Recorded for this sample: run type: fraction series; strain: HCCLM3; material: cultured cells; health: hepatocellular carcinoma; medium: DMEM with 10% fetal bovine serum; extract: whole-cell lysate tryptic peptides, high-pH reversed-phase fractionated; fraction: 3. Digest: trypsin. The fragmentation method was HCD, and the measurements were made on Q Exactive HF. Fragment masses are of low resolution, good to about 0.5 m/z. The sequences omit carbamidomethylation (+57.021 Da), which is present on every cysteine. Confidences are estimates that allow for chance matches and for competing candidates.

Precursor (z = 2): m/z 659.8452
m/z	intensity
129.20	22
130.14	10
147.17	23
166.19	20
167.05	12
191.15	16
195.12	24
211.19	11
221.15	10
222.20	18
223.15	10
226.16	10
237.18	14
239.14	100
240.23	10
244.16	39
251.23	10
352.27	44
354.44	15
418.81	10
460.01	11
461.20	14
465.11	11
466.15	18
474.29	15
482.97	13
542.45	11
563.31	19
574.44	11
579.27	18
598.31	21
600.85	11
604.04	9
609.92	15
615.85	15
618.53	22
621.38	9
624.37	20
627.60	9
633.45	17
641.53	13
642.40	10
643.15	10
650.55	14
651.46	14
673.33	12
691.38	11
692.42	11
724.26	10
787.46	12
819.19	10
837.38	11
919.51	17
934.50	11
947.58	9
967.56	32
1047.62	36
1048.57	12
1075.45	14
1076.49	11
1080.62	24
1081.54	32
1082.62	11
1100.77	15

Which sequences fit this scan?
THLLQQHNAEK (confidence 99%)

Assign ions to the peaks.
- 147.17: y1
- 461.20: y4
- 598.31: y5
- 967.56: y8
- 1080.62: y9
- 239.14: b2
- 352.27: b3
- 129.20: y1-H2O
- 837.38: y7-NH3
- 221.15: b2-H2O
- 211.19: a2

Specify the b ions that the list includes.
b2 and b3.

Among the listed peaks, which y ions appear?
y1, y4, y5, y8 and y9.

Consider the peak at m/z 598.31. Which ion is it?
That's y5 at m/z 598.31, in other words the last 5 residues (HNAEK), charge 1+.

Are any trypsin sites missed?
No missed sites.